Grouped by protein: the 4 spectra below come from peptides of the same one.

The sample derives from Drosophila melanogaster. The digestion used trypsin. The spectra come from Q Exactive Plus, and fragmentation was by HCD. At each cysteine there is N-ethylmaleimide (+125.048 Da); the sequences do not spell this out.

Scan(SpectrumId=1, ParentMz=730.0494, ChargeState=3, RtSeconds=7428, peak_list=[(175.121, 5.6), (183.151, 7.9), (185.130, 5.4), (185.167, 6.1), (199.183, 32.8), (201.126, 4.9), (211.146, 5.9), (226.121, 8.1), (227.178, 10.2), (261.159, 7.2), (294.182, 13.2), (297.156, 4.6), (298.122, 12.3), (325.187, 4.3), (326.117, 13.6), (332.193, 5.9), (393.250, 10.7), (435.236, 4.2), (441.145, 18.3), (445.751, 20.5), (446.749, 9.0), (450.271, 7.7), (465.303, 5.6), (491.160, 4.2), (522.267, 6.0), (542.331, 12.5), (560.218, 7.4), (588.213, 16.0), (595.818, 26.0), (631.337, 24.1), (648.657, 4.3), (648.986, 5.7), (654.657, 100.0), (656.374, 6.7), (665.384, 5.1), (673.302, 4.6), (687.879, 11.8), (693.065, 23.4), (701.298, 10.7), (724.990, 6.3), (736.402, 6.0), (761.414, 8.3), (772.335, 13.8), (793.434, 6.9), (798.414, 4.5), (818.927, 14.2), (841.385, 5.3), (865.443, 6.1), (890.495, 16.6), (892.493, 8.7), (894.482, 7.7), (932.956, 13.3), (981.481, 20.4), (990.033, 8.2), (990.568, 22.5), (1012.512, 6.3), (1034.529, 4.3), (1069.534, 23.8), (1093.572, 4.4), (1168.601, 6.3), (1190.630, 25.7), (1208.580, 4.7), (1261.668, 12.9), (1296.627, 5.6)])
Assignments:
y18^3+: 654.657
a2: 199.183
y12^2+: 595.818
y12: 1190.630
y13^2+: 631.337
y18^2+: 981.481
int. PCD: 441.145
int. PCDF: 588.213
y16^2+: 818.927
int. PCDFIA: 772.335
y17^2+: 932.956
y13: 1261.668
y6: 542.331
y14^2+: 687.879
int. PCDFI: 701.298
b2: 227.178
y15^2+: 761.414
y9: 894.482
y3: 261.159
y8: 793.434
y7: 656.374
b19-H2O^2+: 1012.512
y4: 332.193
int. PAQ: 297.156
y11: 1093.572
int. NPI: 325.187
int. CDF: 491.160
Candidate: LIPCDFIAPAQTHNPIAGGK (confidence 99%)

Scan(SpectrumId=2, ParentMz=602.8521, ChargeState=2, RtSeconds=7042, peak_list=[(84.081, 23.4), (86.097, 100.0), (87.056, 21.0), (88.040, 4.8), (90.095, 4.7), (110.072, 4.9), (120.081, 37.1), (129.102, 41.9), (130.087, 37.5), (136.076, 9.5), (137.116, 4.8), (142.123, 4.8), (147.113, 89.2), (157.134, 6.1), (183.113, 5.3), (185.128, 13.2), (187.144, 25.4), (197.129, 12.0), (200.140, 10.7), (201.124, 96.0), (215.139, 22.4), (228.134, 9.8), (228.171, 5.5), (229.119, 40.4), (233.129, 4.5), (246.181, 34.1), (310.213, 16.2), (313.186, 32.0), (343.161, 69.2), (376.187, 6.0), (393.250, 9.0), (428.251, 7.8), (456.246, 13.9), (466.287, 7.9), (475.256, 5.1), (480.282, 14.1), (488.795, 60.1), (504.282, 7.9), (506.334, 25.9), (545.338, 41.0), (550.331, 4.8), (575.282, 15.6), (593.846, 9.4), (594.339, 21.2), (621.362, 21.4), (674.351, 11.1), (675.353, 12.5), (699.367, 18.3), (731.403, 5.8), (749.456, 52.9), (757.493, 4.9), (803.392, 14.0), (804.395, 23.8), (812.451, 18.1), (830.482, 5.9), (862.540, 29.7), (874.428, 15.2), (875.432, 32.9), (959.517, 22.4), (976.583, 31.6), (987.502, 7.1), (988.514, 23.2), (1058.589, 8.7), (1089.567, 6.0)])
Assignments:
L/I immonium: 86.097
a2: 201.124
y1: 147.113
b3: 343.161
y8^2+: 488.795
y6: 749.456
y1-H2O: 129.102
y9^2+: 545.338
b2: 229.119
y1-NH3: 130.087
F immonium: 120.081
y2: 246.181
y8: 976.583
y7: 862.540
y4: 506.334
K-NH3 immonium: 84.081
b8: 959.517
y5: 621.362
precursor-NH3^2+: 594.339
N immonium: 87.056
b6: 699.367
b7: 812.451
y8-NH3^2+: 480.282
b4: 456.246
int. LN-CO: 200.140
int. LN: 228.134
precursor-H2O^2+: 593.846
y3: 393.250
b9: 1058.589
int. KDLF: 504.282
a4: 428.251
int. DLF: 376.187
y2-H2O: 228.171
int. DLFV: 475.256
a1: 88.040
Candidate: DLNIKDLFVK (confidence 99%)

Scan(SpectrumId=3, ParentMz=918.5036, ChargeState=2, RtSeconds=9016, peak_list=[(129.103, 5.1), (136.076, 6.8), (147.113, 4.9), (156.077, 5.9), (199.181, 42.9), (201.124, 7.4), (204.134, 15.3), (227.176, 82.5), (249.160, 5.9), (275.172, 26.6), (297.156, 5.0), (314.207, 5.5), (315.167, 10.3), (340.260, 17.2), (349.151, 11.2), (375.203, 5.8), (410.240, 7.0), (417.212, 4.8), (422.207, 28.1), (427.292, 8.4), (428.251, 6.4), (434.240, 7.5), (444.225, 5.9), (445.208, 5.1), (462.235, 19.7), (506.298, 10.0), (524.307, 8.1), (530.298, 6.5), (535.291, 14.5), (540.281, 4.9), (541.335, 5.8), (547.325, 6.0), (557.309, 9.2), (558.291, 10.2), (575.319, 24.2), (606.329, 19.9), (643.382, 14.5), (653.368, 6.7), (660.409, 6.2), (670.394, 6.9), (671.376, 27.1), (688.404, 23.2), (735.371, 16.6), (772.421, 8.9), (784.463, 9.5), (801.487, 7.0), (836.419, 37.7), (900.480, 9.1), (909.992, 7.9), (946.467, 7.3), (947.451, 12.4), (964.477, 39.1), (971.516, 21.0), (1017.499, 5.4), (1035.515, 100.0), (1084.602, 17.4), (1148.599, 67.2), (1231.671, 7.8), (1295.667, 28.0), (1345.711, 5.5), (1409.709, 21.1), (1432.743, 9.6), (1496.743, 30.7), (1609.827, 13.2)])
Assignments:
y10: 1035.515
b2: 227.176
y11: 1148.599
a2: 199.181
y9: 964.477
y8: 836.419
y14: 1496.743
y4: 422.207
y12: 1295.667
b6-NH3: 671.376
y3: 275.172
b6: 688.404
y13: 1409.709
y10-CH4SO: 971.516
y6: 606.329
int. LSNF: 462.235
b10-NH3: 1084.602
b3: 340.260
y7: 735.371
y2: 204.134
y5: 535.291
y15: 1609.827
y9-NH3: 947.451
int. SNF: 349.151
int. LSN: 315.167
y14-CH4SO: 1432.743
b7-NH3: 784.463
y9-CH4SO: 900.480
y8-CH4SO: 772.421
b4: 427.292
b5-NH3: 524.307
precursor-NH3^2+: 909.992
y12-CH4SO: 1231.671
int. LS: 201.124
y9-H2O: 946.467
b7: 801.487
b6-H2O: 670.394
int. LLSN: 428.251
a6: 660.409
b5: 541.335
int. NFL: 375.203
int. LLS: 314.207
y13-CH4SO: 1345.711
y10-H2O: 1017.499
y1-H2O: 129.103
int. LSN-H2O: 297.156
y1: 147.113
Candidate: ILLSNFLAQTEALM[Oxidation]AGK (confidence 99%)

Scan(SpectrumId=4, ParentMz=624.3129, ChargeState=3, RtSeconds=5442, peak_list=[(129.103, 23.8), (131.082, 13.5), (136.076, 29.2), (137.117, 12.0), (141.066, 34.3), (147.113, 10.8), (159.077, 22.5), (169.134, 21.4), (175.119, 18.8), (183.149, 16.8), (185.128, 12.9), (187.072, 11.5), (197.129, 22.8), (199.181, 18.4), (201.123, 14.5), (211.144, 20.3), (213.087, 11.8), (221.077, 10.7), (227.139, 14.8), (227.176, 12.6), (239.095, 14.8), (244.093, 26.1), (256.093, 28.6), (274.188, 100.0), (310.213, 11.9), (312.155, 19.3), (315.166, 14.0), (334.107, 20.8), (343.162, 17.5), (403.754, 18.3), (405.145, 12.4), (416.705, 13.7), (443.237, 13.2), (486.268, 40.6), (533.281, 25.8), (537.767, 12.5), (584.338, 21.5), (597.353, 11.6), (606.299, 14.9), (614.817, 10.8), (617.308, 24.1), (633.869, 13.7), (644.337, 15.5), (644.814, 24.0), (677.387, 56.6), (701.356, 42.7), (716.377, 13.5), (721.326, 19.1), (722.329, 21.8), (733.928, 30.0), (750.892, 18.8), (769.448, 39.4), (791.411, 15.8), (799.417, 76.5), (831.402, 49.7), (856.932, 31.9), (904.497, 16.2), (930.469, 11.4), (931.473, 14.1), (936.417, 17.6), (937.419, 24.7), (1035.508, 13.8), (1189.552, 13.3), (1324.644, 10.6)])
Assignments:
y2: 274.188
y14^2+: 799.417
y7: 831.402
y12^2+: 701.356
y4: 486.268
b2-H2O: 141.066
y15^2+: 856.932
b3-H2O: 256.093
y14^3+: 533.281
y5: 617.308
y11^2+: 644.814
b2: 159.077
int. DPV: 312.155
y13^2+: 750.892
y1: 175.119
a2: 131.082
y6: 716.377
y10: 1189.552
y9^2+: 537.767
int. PVL: 310.213
Candidate: GTDPVLVDDKDVMPDVR (confidence 99%)

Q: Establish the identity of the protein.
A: Glucose-6-phosphate isomerase (Pgi, P52029).

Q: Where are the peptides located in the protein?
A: DLNIKDLFVK (27-36), GTDPVLVDDKDVMPDVR (112-128), LIPCDFIAPAQTHNPIAGGK (405-424), ILLSNFLAQTEALMAGK (428-444).

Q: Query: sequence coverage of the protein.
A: Residue count: 64 covered of 558 total (11%).